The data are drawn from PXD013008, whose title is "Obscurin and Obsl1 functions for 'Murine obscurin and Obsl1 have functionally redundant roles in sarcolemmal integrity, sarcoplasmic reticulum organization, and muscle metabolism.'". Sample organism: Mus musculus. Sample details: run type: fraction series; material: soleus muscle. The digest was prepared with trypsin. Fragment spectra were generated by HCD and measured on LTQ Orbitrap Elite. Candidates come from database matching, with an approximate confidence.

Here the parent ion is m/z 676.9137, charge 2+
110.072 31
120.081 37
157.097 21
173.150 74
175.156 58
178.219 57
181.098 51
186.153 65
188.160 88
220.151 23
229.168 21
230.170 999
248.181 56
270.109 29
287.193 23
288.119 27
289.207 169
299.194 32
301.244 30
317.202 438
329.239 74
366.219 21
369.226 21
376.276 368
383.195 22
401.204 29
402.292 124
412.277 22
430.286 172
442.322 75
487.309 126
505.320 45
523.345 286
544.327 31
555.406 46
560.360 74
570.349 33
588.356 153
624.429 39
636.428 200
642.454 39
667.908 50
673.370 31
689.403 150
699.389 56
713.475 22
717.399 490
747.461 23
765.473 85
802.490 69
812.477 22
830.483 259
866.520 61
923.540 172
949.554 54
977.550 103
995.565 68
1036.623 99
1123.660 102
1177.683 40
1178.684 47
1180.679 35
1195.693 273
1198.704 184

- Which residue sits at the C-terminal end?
  K, that is, lysine.

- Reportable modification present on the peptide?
  Yes: a TMT 6/10/11-plex tag on the N-terminus and a TMT 6/10/11-plex tag on K8.

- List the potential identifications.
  {"(+229.16)-SLGTELFK(+229.16)": "confident"}

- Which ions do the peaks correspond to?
  230.17 [cleaved tag], 717.40 [b5], 317.20 [b1], 376.28 [y1], 523.35 [y2], 830.48 [b6], 636.43 [y3], 923.54 [y6], 430.29 [b2], 289.21 [a1], 588.36 [b4], 689.40 [a5], 487.31 [b3], 402.29 [a2], 977.55 [b7], 1036.62 [y7], 765.47 [y4], 560.36 [a4], 802.49 [a6], 866.52 [y5], 699.39 [b5-H2O], 949.55 [a7], 667.91 [parent-H2O^2+], 120.08 [immonium F], 570.35 [b4-H2O], 270.11 [int GTE-H2O], 401.20 [int LGTE], 288.12 [int GTE], 747.46 [y4-H2O], 412.28 [b2-H2O], 812.48 [b6-H2O]

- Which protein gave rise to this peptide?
  Myosin-2 (Myh2, G3UW82), residues 1483 to 1490.